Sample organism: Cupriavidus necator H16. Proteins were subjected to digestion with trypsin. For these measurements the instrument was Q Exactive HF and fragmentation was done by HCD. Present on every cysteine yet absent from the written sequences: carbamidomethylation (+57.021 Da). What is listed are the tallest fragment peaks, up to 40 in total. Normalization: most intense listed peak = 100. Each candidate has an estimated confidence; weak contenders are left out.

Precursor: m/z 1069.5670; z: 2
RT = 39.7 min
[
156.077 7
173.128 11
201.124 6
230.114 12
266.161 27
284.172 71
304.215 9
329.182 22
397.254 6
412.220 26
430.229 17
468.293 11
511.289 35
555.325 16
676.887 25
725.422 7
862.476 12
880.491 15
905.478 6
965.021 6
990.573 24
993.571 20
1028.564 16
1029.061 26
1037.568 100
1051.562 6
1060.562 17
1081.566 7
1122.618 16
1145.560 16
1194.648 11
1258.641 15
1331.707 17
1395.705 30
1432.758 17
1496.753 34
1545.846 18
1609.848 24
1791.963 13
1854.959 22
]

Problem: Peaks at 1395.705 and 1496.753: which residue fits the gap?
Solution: The spacing comes out at 101.048. That corresponds to threonine (T), residue mass 101.048.

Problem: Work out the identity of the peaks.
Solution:
| m/z | ion |
|---|---|
| 284.172 | y2 +HK |
| 397.254 | y3 +I |
| 468.293 | y4 +A |
| 555.325 | y5 +S |
| 1145.560 | y10 |
| 1258.641 | y11 +L |
| 1395.705 | y12 +H |
| 1496.753 | y13 +T |
| 1609.848 | y14 +L |
| 905.478 | y16^2+ +TV |
| 201.124 | b2 +TV |
| 329.182 | b3 +Q |
| 430.229 | b4 +T |
| 880.491 | b8 |
| 993.571 | b9 +L |
| 1122.618 | b10 +E |
| 1854.959 | b17 |
| 266.161 | y2-H2O |
| 1081.566 | y10-CH4SO |
| 1194.648 | y11-CH4SO |
| 1331.707 | y12-CH4SO |
| 1432.758 | y13-CH4SO |
| 1545.846 | y14-CH4SO |
| 412.220 | b4-H2O |
| 511.289 | b5-H2O |
| 725.422 | b7-H2O |
| 862.476 | b8-H2O |
| 173.128 | a2 |
| 1037.568 | p-CH4SO^2+ |
| 1060.562 | p-H2O^2+ |
| 230.114 | QT internal |

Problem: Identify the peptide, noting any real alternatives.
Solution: TVQTVLTHLENTM[Oxidation]VSAIHK
Match confidence: 99%

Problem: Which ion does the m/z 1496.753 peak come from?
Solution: m/z 1496.753, ion y13, the last 13 residues (THLENTMVSAIHK), charge 1+.